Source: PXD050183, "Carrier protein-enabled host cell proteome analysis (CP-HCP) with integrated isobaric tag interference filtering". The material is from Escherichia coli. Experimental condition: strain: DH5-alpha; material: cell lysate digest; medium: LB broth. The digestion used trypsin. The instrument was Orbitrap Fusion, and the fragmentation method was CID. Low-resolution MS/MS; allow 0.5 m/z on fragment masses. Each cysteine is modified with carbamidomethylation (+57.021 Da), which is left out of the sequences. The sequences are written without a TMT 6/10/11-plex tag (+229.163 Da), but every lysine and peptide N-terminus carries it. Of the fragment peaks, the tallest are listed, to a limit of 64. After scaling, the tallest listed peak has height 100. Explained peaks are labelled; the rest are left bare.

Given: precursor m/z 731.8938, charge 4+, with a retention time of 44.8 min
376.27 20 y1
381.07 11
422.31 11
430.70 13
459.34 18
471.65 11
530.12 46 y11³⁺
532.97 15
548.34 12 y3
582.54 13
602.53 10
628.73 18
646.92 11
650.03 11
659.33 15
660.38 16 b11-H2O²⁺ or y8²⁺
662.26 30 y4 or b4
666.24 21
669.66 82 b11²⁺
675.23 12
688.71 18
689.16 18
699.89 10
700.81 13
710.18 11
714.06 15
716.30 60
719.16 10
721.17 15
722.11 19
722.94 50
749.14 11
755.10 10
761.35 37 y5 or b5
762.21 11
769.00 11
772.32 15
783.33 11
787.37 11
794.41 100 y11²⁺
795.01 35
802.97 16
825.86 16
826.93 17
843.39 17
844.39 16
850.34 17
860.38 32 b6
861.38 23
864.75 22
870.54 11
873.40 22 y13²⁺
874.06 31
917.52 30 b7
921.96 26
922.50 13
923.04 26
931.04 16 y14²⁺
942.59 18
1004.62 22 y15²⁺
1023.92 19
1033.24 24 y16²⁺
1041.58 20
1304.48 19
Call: SDVMVVGFDGTPDGEKAVNDGK
Confidence: 0.99
Next best: none
Modified residues: only the fixed ones
Formula: C118[13C]12H209N28[15N]3O42S
Share of listed intensity explained: 36%
Bond coverage: 7 of 21
Order taken from the database: S1-V6, G10-T11, P12-N19, D20-G21